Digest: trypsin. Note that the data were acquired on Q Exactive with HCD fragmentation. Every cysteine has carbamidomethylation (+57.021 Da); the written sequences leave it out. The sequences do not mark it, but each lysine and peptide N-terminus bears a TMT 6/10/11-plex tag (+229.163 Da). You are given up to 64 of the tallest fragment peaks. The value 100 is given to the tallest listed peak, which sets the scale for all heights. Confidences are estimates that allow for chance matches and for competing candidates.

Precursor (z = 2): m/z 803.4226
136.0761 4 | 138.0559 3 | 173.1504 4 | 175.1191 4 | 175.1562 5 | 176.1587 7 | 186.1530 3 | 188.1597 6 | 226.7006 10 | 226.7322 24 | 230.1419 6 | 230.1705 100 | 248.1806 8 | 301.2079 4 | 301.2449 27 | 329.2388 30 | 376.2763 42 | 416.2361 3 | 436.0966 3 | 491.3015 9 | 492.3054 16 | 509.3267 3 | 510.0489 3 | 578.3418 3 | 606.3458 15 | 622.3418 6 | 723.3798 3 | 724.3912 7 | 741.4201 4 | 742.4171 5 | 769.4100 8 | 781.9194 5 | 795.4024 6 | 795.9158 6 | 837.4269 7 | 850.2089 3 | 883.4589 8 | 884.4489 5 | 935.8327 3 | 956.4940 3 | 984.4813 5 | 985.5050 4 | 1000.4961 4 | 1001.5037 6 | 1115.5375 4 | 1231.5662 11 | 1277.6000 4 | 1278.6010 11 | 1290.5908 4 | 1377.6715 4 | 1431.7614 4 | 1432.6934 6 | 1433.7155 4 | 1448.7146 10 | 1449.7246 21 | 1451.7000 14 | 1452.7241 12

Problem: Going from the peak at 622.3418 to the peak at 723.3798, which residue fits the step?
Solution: The distance between the peaks is 101.0380, which fits the residue mass of threonine (T), 101.0477.

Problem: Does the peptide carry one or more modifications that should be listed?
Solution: Negative.

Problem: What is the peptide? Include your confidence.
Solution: VYNYNTMDK [90%]

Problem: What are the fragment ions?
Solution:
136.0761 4 [Imm-Y] | 138.0559 3 [unknown] | 173.1504 4 [unknown] | 175.1191 4 [unknown] | 175.1562 5 [unknown] | 176.1587 7 [unknown] | 186.1530 3 [unknown] | 188.1597 6 [unknown] | 226.7006 10 [unknown] | 226.7322 24 [unknown] | 230.1419 6 [unknown] | 230.1705 100 [cleaved tag] | 248.1806 8 [unknown] | 301.2079 4 [unknown] | 301.2449 27 [a(1)] | 329.2388 30 [b(1)] | 376.2763 42 [y(1)] | 416.2361 3 [unknown] | 436.0966 3 [unknown] | 491.3015 9 [y(2)] | 492.3054 16 [b(2)] | 509.3267 3 [unknown] | 510.0489 3 [unknown] | 578.3418 3 [a(3)] | 606.3458 15 [b(3)] | 622.3418 6 [y(3)] | 723.3798 3 [y(4)] | 724.3912 7 [unknown] | 741.4201 4 [a(4)] | 742.4171 5 [unknown] | 769.4100 8 [b(4)] | 781.9194 5 [unknown] | 795.4024 6 [unknown] | 795.9158 6 [unknown] | 837.4269 7 [y(5)] | 850.2089 3 [unknown] | 883.4589 8 [b(5)] | 884.4489 5 [b(5) M+1] | 935.8327 3 [unknown] | 956.4940 3 [a(6)] | 984.4813 5 [b(6)] | 985.5050 4 [unknown] | 1000.4961 4 [y(6)] | 1001.5037 6 [unknown] | 1115.5375 4 [b(7)] | 1231.5662 11 [unknown] | 1277.6000 4 [y(8)] | 1278.6010 11 [unknown] | 1290.5908 4 [unknown] | 1377.6715 4 [unknown] | 1431.7614 4 [unknown] | 1432.6934 6 [unknown] | 1433.7155 4 [unknown] | 1448.7146 10 [unknown] | 1449.7246 21 [unknown] | 1451.7000 14 [unknown] | 1452.7241 12 [unknown]